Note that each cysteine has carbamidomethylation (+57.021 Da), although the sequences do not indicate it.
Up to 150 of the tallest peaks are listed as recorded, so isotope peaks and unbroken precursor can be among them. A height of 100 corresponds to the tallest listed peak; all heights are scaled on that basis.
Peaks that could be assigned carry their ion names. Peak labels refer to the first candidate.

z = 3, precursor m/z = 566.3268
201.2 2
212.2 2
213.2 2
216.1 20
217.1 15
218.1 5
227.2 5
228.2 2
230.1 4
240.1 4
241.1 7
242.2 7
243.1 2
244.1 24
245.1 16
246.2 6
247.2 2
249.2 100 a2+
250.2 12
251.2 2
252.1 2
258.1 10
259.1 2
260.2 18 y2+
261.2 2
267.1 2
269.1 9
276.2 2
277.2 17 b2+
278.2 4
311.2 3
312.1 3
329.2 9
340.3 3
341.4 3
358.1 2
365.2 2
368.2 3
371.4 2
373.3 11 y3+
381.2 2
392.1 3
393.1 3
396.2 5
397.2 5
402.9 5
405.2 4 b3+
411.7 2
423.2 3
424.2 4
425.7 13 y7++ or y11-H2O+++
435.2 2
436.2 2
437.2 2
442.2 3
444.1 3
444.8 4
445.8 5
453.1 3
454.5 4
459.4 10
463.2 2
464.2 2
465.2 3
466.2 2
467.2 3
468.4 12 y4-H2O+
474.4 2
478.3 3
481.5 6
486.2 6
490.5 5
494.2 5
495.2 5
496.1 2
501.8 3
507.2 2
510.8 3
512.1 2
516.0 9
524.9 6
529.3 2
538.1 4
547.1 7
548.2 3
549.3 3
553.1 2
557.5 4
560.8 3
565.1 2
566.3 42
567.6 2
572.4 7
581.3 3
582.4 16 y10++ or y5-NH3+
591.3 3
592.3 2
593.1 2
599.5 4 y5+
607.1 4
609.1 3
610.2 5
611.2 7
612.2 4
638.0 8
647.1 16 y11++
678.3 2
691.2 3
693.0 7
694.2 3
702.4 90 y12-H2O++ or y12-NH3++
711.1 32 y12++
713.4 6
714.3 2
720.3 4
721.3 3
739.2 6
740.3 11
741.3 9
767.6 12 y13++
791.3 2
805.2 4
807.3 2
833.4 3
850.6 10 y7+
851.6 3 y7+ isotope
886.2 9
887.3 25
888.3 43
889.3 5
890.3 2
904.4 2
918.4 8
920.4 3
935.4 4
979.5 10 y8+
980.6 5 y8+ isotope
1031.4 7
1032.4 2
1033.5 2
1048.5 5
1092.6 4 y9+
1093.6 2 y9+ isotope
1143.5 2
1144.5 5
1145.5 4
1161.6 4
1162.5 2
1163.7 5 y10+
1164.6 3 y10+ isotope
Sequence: YIQEAIEHNIILIK
Estimated confidence: 99%
Modified residues: none; Formula: C79H129N19O22; Error: +1.5 ppm; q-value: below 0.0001; Protein match: Asparagine synthetase [glutamine-hydrolyzing] 2 (asnH, P42113); Protein positions: 724-737; Precursor neutral mass: 1695.959 Da; Residues the ladder does not order: H8-N9, I13-K14

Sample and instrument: The material is from Bacillus subtilis subsp. subtilis NCIB 3610 = ATCC 6051 = DSM 10. Experimental condition: strain: NCIB 3610; material: pellicle biofilm cells; time: 28 h. Proteins were cut into peptides with trypsin. Fragmentation used: HCD. Expect fragment mass errors of up to 0.5 m/z.